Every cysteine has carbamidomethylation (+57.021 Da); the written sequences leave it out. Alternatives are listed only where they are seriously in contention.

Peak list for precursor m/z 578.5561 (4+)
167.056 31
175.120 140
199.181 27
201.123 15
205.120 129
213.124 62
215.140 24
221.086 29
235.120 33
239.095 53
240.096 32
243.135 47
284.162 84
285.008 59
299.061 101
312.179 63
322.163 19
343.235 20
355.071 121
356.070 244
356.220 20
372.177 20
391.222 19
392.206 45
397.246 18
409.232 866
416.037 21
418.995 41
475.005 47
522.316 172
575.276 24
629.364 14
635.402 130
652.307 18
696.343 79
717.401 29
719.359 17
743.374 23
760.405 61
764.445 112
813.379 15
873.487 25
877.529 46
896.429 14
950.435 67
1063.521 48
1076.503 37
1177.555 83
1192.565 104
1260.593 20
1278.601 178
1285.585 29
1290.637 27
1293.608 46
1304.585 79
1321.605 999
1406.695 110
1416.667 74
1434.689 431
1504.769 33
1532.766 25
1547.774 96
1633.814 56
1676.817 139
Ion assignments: y1 = 175.120, y3^2+ = 205.120, int TL = 215.140, int PH = 235.120, int IE = 243.135, y2 = 312.179, int EIL = 356.220, int IEE = 372.177, y3-18 = 391.222, y3-17 = 392.206, y3 = 409.232, y4 = 522.316, y5 = 635.402, b11-18^2+ = 652.307, y6 = 764.445, b7 = 813.379, y7 = 877.529, b8 = 950.435, b9 = 1063.521, b10 = 1192.565, a11 = 1293.608, b11 = 1321.605, a12 = 1406.695, b12-18 = 1416.667, b12 = 1434.689, b13 = 1547.774, b14 = 1676.817
Possible sequences:
1. [+43.0058]-TTDTHTLHIEEILELLPHR 0.90
Mods: carbamylation on the N-terminus; Calculated mass: 2310.1968 Da; Error: -0.7 ppm; Intensity explained: 68%; Bond coverage: 12 of 18; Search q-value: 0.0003; Species: Enterobacter cloacae; Residues the ladder does not order: T1-L7

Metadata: The origin of the sample is Enterobacter cloacae. Experimental condition: strain: ATCC 23355; material: cell lysate; extract: streptavidin enrichment of click-labelled proteins. Enzyme used for proteolysis: trypsin. These spectra were measured on Q Exactive Plus. Fragment peaks have been charge-reduced to 1+ wherever their charge could be determined.